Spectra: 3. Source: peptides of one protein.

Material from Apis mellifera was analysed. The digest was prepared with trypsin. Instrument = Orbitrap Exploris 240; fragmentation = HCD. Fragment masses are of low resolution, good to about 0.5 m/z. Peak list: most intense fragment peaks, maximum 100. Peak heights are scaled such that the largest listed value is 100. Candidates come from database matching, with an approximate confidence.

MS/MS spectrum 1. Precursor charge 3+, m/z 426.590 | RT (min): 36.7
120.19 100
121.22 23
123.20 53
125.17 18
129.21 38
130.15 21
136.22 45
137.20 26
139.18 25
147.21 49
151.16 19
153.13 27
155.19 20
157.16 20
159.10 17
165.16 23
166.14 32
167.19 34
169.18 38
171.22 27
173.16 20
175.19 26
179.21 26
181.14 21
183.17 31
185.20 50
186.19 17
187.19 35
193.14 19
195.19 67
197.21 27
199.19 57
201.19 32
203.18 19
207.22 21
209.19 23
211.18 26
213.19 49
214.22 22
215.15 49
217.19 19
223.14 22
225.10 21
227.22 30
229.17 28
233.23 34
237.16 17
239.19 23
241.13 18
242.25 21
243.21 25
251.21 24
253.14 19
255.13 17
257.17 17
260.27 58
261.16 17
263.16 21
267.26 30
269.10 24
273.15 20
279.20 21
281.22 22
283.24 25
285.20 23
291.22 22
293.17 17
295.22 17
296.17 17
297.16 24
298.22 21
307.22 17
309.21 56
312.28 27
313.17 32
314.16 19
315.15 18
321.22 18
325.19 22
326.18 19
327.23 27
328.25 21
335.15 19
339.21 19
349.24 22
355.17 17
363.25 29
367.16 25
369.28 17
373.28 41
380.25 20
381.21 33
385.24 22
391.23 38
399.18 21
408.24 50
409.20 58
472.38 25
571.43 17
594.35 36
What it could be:
  GHNVADIVVILK: 0.99
Marked peaks:
129.21 → y1-H2O+
147.21 → y1+
167.19 → a2+
195.19 → b2+
260.27 → y2+
281.22 → a3+
291.22 → b3-H2O+
309.21 → b3+
373.28 → y3+
408.24 → b4+
472.38 → y4+
571.43 → y5+
594.35 → b6+

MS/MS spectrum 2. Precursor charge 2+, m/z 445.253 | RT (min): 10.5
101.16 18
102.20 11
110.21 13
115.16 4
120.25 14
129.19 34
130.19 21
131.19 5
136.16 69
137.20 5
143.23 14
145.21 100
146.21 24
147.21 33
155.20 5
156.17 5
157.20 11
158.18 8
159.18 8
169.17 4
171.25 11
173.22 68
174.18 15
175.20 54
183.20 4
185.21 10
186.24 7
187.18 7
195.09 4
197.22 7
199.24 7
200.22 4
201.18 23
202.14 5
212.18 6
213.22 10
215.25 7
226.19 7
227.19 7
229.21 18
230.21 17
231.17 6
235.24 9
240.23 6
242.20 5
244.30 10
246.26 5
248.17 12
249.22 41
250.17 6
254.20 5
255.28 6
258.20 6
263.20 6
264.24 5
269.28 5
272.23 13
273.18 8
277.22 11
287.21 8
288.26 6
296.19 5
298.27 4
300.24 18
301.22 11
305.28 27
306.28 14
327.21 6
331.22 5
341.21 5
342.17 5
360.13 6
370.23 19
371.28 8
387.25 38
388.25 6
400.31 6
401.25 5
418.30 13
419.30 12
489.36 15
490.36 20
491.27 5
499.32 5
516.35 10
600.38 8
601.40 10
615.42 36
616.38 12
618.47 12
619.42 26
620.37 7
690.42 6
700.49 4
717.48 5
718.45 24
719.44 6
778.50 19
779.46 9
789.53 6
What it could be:
  TAVEALGTK: 0.99
Marked peaks:
129.19 → y1-H2O+
145.21 → a2+
147.21 → y1+
155.20 → b2-H2O+
173.22 → b2+
244.30 → a3+
248.17 → y2+
254.20 → b3-H2O+
272.23 → b3+
287.21 → y3-H2O+
305.28 → y3+
400.31 → y4-H2O+
418.30 → y4+
489.36 → y5+
600.38 → y6-H2O+
601.40 → y6-NH3+
618.47 → y6+
700.49 → y7-NH3+
717.48 → y7+

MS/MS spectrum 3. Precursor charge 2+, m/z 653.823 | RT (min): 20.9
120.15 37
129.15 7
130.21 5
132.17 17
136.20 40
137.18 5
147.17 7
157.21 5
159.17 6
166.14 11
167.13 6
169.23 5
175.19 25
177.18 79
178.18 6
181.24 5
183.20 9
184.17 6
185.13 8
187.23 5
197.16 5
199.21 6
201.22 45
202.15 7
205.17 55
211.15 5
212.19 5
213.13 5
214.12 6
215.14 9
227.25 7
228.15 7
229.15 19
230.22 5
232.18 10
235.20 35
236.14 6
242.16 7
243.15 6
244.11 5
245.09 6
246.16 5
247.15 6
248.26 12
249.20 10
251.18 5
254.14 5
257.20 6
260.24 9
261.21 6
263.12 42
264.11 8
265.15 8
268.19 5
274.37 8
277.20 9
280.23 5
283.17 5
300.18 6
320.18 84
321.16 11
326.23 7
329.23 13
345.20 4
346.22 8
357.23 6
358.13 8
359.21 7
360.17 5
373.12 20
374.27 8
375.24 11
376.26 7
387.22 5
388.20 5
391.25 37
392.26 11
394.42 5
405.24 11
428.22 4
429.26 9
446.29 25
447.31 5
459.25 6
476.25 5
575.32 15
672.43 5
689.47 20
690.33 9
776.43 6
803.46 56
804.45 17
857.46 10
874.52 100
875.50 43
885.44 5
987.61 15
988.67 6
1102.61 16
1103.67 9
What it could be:
  GFDIANNEATVR: 0.99
Marked peaks:
120.15 → imm(F)
157.21 → y1-H2O+
175.19 → y1+
177.18 → a2+
187.23 → b2-H2O+
205.17 → b2+
257.20 → y2-NH3+
274.37 → y2+
320.18 → b3+
345.20 → y6++
375.24 → y3+
405.24 → a4+
429.26 → y4-NH3+
446.29 → y4+
447.31 → y4+ 13C
476.25 → a5+
575.32 → y5+
672.43 → y6-NH3+
689.47 → y6+
690.33 → y6+ 13C
803.46 → y7+
804.45 → y7+ 13C
857.46 → y8-NH3+
874.52 → y8+
875.50 → y8+ 13C
987.61 → y9+
988.67 → y9+ 13C
1102.61 → y10+
1103.67 → y10+ 13C

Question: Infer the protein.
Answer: Interleukin enhancer-binding factor 2 homolog isoform X1 (552452, A0A7M7GNT1).

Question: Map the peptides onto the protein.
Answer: GHNVADIVVILK (124-135), TAVEALGTK (141-149), GFDIANNEATVR (171-182).

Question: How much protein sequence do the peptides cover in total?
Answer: They cover 9% of the protein, 33 of its 388 residues.